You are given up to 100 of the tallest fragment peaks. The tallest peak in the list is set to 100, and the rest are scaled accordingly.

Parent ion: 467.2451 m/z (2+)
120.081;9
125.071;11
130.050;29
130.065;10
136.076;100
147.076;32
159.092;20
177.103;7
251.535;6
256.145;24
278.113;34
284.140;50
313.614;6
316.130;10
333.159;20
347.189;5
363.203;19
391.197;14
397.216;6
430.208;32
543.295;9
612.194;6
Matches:
  GGYILPWQ, 99%
PTMs: none | Molecular formula: C46H64N10O11 | Calculated mass: 932.4756 Da | Share of listed intensity explained: 85% | Backbone bonds with an ion: 5 of 7 | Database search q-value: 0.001
Interpreted peaks: y(1)-NH3 at 130.050, imm Y at 136.076, y(1) at 147.076, imm W at 159.092, int PW-CO at 256.145, b(3) at 278.113, int PW at 284.140, y(2)-NH3 at 316.130, y(2) at 333.159, a(4) at 363.203, b(4) at 391.197, y(3) at 430.208, y(4) at 543.295

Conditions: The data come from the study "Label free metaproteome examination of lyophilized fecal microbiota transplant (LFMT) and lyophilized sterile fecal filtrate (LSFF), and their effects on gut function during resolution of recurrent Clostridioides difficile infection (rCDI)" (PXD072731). Material from Homo sapiens was analysed. Digestion: trypsin. Instrument used: Orbitrap Exploris 480. Fragmentation used: HCD.